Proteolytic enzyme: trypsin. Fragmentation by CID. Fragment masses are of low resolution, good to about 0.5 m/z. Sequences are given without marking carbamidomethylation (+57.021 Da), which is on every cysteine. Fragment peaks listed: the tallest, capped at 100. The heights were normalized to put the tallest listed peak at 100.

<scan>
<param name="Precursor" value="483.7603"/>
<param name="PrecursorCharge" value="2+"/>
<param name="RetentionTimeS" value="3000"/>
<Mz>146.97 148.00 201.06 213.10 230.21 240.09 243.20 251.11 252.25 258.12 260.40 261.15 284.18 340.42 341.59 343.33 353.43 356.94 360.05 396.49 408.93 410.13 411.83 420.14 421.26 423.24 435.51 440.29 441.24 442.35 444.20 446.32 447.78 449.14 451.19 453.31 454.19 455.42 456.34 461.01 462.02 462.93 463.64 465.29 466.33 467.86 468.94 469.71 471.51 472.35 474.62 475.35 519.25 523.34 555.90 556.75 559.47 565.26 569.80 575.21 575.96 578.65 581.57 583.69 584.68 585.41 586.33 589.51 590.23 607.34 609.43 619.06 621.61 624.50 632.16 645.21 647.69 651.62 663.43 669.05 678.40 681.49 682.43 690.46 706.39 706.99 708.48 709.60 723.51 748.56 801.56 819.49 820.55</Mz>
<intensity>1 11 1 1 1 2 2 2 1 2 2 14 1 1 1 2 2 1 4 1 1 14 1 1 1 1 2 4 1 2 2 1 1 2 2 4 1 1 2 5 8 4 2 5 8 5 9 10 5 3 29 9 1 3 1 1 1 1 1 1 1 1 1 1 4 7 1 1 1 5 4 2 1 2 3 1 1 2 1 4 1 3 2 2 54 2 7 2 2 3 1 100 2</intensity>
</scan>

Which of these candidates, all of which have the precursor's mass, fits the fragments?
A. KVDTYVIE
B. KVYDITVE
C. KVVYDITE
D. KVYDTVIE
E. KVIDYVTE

Best fit: A

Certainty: 95%
Marked peaks:
148.00 → y1
261.15 → y2
410.13 → b7++
444.20 → b4
474.62 → prec-H2O++
523.34 → y4
607.34 → b5
706.39 → b6
819.49 → b7
820.55 → b7 isotope